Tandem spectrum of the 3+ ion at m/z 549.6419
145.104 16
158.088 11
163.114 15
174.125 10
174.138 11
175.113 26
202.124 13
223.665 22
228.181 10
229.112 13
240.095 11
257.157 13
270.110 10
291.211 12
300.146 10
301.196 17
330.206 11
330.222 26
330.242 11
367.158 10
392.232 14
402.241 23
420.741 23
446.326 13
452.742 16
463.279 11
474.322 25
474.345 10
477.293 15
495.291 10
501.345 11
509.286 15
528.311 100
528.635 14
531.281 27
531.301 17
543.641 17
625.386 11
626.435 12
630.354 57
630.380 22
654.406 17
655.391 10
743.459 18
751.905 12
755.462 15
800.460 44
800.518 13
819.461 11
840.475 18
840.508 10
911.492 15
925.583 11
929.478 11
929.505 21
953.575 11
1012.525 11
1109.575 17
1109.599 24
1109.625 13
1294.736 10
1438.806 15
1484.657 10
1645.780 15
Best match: (itraq4)-GK(itraq4)PM(ox)EGIVEQVR - 99%
Modified residues: an iTRAQ 4-plex tag on the N-terminus, an iTRAQ 4-plex tag on K2 and oxidation on M4 | Chemical formula: C65[13C]6H123N19[15N]2O21S | Bonds covered: 7 of 11 | Neutral mass: 1645.904 Da | Order taken from the database: G1-K2, P3-M4, Q10-R12
Fragment annotation:
402.24: y3
531.28: y4
630.35: y5
800.46: y7
929.51: y8
474.32: b2
452.74: b6^2+
509.29: b7^2+
257.16: y2-NH3
911.49: y8-H2O
840.48: b6-CH4SO
174.14: a1
446.33: a2
528.31: precursor-CH4SO^3+
543.64: precursor-H2O^3+

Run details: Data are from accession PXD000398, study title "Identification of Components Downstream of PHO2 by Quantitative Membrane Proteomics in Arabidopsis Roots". Taxon: Arabidopsis thaliana. Recorded for this sample: material: root; fraction: SCX fraction 48. Proteins were cut into peptides with trypsin. The peptides were measured on TripleTOF 5600.